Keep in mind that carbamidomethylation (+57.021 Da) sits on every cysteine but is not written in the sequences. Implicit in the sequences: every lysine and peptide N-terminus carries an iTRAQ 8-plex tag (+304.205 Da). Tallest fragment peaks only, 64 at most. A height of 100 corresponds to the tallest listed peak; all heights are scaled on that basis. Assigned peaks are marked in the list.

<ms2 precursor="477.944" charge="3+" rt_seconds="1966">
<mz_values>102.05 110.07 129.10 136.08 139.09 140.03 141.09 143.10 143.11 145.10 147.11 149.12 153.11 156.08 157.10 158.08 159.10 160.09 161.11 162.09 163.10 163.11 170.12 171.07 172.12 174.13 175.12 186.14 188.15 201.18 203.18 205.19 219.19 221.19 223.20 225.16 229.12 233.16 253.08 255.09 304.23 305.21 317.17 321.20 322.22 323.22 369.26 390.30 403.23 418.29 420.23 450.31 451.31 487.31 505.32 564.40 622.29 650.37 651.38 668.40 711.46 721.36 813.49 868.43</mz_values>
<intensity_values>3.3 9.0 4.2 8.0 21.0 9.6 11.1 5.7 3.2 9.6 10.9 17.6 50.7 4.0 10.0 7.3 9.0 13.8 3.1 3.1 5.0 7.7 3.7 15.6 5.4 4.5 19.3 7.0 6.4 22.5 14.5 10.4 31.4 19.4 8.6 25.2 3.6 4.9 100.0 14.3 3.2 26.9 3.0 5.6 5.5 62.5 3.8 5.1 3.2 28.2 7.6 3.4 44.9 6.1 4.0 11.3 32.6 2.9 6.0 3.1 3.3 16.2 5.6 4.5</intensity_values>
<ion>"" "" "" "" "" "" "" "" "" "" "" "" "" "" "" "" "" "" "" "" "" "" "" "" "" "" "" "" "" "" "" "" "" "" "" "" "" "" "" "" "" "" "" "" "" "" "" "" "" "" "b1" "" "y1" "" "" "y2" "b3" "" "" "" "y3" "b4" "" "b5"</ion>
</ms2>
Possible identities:
* DSDVFIK, probable, 90%
Chemical formula: C51[13C]14H106N14[15N]2O19
Monoisotopic mass: 1430.8231 Da
Cleavages seen: 5 of 6
Precursor neutral mass: 1430.810 Da
Residues whose order the peaks leave open: S2-D3

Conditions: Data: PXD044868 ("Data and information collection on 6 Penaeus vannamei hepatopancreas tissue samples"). The sample was obtained from Penaeus vannamei. The sample: material: hepatopancreas; treatment: white spot syndrome virus infection; time: 12 h post infection. The digesting enzyme was trypsin. Acquisition instrument: Q Exactive HF.